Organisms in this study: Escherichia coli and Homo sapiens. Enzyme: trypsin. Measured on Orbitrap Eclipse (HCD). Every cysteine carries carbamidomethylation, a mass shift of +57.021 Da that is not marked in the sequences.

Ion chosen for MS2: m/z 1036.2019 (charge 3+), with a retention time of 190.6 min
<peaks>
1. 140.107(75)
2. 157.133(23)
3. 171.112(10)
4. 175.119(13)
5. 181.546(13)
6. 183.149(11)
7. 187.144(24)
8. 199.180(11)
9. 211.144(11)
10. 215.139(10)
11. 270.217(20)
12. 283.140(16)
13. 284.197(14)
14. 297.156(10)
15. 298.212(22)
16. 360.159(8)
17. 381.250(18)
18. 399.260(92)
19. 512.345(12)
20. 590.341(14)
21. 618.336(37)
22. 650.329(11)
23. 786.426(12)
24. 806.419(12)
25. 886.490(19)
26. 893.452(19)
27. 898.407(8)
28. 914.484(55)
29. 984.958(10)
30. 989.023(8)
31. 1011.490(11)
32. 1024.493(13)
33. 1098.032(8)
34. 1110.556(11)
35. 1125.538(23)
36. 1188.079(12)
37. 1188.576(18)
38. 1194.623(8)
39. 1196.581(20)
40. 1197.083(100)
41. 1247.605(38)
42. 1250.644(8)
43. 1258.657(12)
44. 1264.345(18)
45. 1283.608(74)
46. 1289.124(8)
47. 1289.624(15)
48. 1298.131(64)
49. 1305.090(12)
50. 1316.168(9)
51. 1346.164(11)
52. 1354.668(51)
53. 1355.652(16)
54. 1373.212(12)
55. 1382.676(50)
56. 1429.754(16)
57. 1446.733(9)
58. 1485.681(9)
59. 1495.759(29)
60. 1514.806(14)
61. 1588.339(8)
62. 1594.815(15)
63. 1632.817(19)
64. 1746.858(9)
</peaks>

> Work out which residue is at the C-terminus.
Arginine, i.e. R.

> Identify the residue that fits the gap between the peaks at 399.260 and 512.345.
The difference is 113.085, which corresponds to leucine or isoleucine (L/I), residue mass 113.084.

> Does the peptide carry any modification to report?
Affirmative: propionylation on K3.

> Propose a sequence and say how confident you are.
1. TLK(+56.03)LTTPTYGDLNHLVSATMSGVTTCLR [0.90]

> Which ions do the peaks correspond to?
y1 at 175.119, y5 at 650.329, y7 at 806.419, y8 at 893.452, y9 at 1024.493, y10 at 1125.538, y11 at 1196.581, y12 at 1283.608, y13 at 1382.676, y14 at 1495.759, y15 at 1632.817, y16 at 1746.858, y20^2+ at 1098.032, y22^2+ at 1197.083, y23^2+ at 1247.605, y24^2+ at 1298.131, y25^2+ at 1354.668, y26^2+ at 1446.733, b2 at 215.139, b3 at 399.260, b4 at 512.345, y22-18^2+ at 1188.079, y22-17^2+ at 1188.576, y24-18^2+ at 1289.124, y24-17^2+ at 1289.624, y25-17^2+ at 1346.164, b3-18 at 381.250, b14-17 at 1594.815, a2 at 187.144, int(LK(+56.03)-28) at 270.217, int(LK(+56.03)) at 298.212